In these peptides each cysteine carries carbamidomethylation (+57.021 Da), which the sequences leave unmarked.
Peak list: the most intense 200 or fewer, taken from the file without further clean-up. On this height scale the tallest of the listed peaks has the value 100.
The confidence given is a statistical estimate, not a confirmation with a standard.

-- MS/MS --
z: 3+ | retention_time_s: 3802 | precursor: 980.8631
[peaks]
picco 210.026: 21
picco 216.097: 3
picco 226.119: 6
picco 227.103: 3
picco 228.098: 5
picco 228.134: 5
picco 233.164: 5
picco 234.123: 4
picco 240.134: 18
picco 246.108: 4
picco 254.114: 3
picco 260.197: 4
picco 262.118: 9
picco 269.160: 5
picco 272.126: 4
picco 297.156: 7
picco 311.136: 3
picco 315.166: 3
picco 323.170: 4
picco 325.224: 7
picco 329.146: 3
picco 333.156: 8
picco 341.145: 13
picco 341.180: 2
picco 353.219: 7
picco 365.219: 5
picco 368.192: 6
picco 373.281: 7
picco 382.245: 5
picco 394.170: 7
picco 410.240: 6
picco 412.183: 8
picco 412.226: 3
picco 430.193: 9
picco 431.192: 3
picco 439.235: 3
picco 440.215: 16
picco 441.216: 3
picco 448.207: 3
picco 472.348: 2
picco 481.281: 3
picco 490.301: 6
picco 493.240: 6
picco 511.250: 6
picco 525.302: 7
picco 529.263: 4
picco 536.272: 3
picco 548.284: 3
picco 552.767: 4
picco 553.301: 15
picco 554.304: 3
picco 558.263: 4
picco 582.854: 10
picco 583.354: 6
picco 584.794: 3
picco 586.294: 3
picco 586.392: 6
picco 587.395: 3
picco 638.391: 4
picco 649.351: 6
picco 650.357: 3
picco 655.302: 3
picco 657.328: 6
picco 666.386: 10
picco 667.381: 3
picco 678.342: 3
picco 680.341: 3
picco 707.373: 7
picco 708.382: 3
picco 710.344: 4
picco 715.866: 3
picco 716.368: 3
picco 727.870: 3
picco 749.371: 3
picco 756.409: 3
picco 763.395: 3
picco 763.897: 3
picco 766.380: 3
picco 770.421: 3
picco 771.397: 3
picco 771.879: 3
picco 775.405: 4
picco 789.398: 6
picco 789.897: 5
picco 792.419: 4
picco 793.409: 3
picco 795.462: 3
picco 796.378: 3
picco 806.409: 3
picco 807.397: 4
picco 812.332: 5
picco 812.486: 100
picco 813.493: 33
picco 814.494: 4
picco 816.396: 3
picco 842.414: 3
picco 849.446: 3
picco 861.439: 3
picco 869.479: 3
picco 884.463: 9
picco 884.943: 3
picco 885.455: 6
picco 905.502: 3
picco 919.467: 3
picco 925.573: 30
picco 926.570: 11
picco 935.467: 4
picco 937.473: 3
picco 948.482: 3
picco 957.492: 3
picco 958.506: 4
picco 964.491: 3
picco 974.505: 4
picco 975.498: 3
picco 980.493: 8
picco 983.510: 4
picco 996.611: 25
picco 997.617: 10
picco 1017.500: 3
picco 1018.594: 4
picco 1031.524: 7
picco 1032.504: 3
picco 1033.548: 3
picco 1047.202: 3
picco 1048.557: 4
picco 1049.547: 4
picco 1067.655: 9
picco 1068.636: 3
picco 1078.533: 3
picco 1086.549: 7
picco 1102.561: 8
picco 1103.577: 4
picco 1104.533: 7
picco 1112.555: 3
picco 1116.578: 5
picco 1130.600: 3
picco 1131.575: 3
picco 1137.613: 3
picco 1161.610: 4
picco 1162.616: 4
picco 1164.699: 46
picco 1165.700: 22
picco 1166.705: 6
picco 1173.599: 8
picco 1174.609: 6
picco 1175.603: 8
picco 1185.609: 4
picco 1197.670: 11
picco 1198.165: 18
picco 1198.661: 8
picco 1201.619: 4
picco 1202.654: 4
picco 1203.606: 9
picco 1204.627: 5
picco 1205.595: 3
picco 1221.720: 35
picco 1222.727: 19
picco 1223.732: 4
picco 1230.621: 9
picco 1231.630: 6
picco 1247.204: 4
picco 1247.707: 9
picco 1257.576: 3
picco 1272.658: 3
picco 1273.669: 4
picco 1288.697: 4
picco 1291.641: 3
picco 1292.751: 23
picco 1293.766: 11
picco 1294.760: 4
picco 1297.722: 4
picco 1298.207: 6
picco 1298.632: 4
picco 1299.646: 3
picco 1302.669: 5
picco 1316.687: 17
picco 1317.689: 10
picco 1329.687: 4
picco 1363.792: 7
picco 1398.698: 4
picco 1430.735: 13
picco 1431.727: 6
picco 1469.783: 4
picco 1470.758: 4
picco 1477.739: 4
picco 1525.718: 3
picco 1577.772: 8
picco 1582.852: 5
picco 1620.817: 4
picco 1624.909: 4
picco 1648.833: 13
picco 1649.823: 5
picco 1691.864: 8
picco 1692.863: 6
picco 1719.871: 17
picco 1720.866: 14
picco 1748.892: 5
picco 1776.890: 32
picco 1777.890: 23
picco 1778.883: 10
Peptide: SASTTVGSEQRVINFAAGPAALPENVLLK
Assignment confidence: 99%
Modified residues: none
Calculated mass: 2939.5716 Da
Error: -1.4 ppm
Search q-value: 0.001
Observed mass: 2939.567 Da
Order taken from the database: S1-S3, G7-R11, P23-E24, L28-K29
Ion assignments: 260.197 -> y2; 373.281 -> y3; 472.348 -> y4; 586.392 -> y5; 812.486 -> y7; 925.573 -> y8; 996.611 -> y9; 1067.655 -> y10; 1164.699 -> y11; 582.854 -> y11^2; 1221.720 -> y12; 1292.751 -> y13; 1363.792 -> y14; 1624.909 -> y16; 1197.670 -> y23^2; 1247.204 -> y24^2; 1297.722 -> y25^2; 246.108 -> b3; 448.207 -> b5; 1104.533 -> b11; 552.767 -> b11^2; 1203.606 -> b12; 1316.687 -> b13; 1430.735 -> b14; 715.866 -> b14^2; 1577.772 -> b15; 789.398 -> b15^2; 1648.833 -> b16; 1719.871 -> b17; 1776.890 -> b18; 937.473 -> b19^2; 795.462 -> y7-NH3; 490.301 -> y9-NH3^2; 1288.697 -> y25-H2O^2; 228.098 -> b3-H2O; 329.146 -> b4-H2O; 430.193 -> b5-H2O; 529.263 -> b6-H2O; 816.396 -> b16-NH3^2; 964.491 -> b20-NH3^2; 1175.603 -> a12; 1691.864 -> a17; 1748.892 -> a18; 226.119 -> internal AGP; 227.103 -> internal PE; 228.134 -> internal IN; 234.123 -> internal NF-CO; 240.134 -> internal PAA; 262.118 -> internal NF; 297.156 -> internal AAGP; 333.156 -> internal NFA; 341.145 -> internal PEN; 353.219 -> internal PAAL; 440.215 -> internal PENV; 553.301 -> internal PENVL; 666.386 -> internal PENVLL; 431.192 -> b5-H2O+i; 441.216 -> internal PENV+i; 554.304 -> internal PENVL+i; 583.354 -> y11^2+i; 587.395 -> y5+i; 716.368 -> b14^2+i; 789.897 -> b15^2+i; 813.493 -> y7+i; 814.494 -> y7+2i; 926.570 -> y8+i; 997.617 -> y9+i; 1165.700 -> y11+i; 1166.705 -> y11+2i; 1198.165 -> y23^2+i; 1198.661 -> y23^2+2i; 1222.727 -> y12+i; 1223.732 -> y12+2i; 1247.707 -> y24^2+i; 1317.689 -> b13+i; 1431.727 -> b14+i; 1649.823 -> b16+i; 1692.863 -> a17+i; 1720.866 -> b17+i; 1777.890 -> b18+i; 1778.883 -> b18+2i

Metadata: Species sampled: Arabidopsis thaliana. The sample: strain: Col-0; material: seedlings; time: 2 weeks old. Digestion of the proteins employed trypsin. How were the spectra acquired? On Q Exactive, using HCD.